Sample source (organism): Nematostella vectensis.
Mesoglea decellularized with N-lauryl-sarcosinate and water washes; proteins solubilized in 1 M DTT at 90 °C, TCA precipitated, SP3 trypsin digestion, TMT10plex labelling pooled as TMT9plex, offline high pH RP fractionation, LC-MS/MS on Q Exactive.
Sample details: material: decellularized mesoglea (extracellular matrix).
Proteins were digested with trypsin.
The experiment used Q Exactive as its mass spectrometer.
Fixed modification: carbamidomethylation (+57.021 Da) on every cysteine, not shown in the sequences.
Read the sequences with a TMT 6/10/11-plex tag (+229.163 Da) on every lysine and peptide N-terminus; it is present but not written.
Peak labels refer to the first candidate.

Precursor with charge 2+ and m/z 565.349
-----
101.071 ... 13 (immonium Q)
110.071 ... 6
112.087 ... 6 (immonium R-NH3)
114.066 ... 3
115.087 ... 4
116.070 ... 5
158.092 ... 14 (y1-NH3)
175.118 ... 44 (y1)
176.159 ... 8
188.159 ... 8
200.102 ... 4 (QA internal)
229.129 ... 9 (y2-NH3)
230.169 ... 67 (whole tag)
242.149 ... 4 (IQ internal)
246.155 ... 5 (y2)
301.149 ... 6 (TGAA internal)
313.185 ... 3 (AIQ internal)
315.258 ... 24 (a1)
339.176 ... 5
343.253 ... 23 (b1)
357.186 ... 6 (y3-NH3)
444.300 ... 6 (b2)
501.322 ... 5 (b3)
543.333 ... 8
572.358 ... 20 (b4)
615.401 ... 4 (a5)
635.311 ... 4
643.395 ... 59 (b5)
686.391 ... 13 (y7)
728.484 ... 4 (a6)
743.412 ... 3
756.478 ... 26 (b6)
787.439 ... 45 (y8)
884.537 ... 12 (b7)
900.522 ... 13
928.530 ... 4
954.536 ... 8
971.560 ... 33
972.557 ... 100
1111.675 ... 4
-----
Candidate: ITGAAIQAR [99%]
Modified residues: only the fixed ones | Formula: C46[13C]4H89N14[15N]O14 | Theoretical neutral mass: 1128.6818 Da | Residues whose order the peaks leave open: none